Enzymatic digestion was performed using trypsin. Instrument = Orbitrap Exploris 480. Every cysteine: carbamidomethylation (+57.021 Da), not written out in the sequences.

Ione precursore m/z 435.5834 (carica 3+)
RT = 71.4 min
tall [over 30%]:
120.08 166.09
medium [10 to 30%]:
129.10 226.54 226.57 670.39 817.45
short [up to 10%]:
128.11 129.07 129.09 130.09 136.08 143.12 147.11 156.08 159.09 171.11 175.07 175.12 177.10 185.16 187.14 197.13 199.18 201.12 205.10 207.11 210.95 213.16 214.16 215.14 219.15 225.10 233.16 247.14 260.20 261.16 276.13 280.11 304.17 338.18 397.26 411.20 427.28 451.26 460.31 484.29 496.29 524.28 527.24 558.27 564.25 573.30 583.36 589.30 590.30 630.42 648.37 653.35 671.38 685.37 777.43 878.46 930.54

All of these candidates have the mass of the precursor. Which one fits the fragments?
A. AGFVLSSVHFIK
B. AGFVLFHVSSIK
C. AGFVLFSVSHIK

C.

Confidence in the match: very strong
Fragment ions: 147.11 = y1, 260.20 = y2, 397.26 = y3, 484.29 = y4, 583.36 = y5, 670.39 = y6, 817.45 = y7, 930.54 = y8, 129.07 = b2, 276.13 = b3, 129.10 = y1-18, 130.09 = y1-17, 304.17 = internal GFV, 338.18 = internal SHI, 411.20 = internal SVSH, 120.08 = F immonium